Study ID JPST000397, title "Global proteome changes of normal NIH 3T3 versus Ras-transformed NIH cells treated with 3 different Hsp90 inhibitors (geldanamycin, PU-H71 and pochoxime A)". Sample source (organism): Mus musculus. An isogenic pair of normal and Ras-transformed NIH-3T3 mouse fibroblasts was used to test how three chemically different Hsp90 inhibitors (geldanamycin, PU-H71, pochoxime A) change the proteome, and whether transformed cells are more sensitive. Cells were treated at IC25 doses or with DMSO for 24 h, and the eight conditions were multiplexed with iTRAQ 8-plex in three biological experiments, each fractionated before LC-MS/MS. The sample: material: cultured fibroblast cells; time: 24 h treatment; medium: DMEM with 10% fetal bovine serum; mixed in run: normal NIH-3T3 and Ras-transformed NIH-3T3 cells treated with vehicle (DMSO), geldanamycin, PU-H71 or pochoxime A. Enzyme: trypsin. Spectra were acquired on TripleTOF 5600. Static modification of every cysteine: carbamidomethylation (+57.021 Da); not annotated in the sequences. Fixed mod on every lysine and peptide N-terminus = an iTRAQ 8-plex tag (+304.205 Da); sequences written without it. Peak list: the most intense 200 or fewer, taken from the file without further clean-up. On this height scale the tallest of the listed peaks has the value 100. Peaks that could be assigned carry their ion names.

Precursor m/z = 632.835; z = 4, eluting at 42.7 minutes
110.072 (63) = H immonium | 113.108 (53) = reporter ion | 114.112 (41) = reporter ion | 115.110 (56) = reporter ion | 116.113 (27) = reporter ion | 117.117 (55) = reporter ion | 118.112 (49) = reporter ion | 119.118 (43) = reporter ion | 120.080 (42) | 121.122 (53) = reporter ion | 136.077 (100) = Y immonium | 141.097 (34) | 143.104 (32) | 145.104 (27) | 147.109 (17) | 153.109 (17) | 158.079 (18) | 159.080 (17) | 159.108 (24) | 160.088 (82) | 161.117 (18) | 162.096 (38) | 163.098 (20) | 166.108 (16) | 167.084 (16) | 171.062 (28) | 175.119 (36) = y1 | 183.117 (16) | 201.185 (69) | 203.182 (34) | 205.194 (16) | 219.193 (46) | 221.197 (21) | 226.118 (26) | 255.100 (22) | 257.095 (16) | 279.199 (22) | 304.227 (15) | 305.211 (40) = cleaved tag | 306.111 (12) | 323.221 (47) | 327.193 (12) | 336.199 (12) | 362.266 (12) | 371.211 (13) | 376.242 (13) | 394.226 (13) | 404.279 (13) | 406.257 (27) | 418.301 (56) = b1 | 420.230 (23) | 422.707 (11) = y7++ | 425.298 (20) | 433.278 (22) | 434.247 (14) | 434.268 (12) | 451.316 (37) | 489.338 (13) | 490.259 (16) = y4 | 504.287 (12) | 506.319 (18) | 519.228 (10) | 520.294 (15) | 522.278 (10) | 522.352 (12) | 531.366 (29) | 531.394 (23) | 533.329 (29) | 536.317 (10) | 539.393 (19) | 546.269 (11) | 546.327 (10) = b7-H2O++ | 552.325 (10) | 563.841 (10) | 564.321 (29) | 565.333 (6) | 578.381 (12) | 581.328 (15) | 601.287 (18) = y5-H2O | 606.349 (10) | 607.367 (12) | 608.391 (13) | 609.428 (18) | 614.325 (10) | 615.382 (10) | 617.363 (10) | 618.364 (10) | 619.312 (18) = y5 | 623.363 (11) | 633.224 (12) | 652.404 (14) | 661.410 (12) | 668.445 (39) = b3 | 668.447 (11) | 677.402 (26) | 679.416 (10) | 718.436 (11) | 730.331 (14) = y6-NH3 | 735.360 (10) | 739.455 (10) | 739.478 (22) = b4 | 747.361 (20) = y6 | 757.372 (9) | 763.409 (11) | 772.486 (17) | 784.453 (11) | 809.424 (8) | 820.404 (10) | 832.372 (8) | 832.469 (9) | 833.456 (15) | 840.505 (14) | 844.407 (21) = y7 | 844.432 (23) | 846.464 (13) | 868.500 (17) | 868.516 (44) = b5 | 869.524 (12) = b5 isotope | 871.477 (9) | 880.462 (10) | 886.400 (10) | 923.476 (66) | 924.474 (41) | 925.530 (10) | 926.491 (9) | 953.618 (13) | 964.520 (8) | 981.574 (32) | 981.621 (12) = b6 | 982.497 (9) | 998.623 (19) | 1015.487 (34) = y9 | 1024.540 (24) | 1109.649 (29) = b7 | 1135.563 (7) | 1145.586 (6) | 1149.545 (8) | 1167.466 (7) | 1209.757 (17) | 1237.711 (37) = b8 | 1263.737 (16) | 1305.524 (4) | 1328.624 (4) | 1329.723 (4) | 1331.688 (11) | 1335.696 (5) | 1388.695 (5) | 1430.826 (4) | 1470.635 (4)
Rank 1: ILHAELQQYLGNPQESLDR
Posterior probability: 0.99
Elemental formula: C104[13C]7H178N31[15N]O35
Calculated monoisotopic mass: 2527.3338 Da
Intensity explained: 33%
Bonds covered: 13 of 18
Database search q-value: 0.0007
Taxon: Mus musculus
Order not fixed by the main ion series: L2-H3, Y9-L10, G11-N12, S16-D18